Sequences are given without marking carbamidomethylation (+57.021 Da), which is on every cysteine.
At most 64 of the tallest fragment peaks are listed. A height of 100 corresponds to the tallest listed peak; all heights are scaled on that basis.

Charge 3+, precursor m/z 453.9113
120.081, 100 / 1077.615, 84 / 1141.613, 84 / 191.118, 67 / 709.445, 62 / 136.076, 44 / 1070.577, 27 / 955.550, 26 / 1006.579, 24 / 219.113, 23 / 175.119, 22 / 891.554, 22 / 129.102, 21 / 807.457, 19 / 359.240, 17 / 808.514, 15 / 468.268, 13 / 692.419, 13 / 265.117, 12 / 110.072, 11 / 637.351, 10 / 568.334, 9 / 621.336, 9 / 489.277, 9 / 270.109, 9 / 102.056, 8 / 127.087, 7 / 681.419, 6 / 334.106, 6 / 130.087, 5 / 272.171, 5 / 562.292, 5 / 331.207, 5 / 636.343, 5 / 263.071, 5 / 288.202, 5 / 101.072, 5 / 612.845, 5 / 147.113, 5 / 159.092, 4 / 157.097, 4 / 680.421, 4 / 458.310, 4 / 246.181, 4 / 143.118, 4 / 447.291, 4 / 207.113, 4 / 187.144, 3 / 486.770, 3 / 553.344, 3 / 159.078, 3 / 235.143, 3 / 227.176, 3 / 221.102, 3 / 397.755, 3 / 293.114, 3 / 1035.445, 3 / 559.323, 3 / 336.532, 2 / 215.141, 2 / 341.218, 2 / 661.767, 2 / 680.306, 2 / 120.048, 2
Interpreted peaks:
175.119  y1
272.171  y2
709.445  y6
808.514  y7
955.550  y8
1070.577  y9
1141.613  y10
219.113  b2
692.419  y6-NH3
891.554  y8-CH4SO
1006.579  y9-CH4SO
1077.615  y10-CH4SO
191.118  a2
263.071  DM[Oxidation] internal
334.106  ADM[Oxidation] internal
120.081  imm F
Rank 1: AFADM[Oxidation]VPAIRPR
Estimated confidence: very strong, 99%
Alternatives: none close
PTMs: oxidation on M5
Chemical formula: C60H98N18O16S
Explained intensity: 65%
Backbone bonds with an ion: 7 of 11
Protein's organism: Pseudomonas aeruginosa
Observed mass: 1358.712 Da
Order not shown by the fragments: A1-F2, P7-R10

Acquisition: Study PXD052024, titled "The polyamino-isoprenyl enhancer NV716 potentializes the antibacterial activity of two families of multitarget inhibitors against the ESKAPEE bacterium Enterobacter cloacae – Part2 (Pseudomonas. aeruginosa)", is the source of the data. Taxon: Pseudomonas aeruginosa BWHPSA046. The proteins were cleaved with trypsin. The experiment used Q Exactive Plus as its mass spectrometer. Note that fragments of known charge are reported as if singly charged.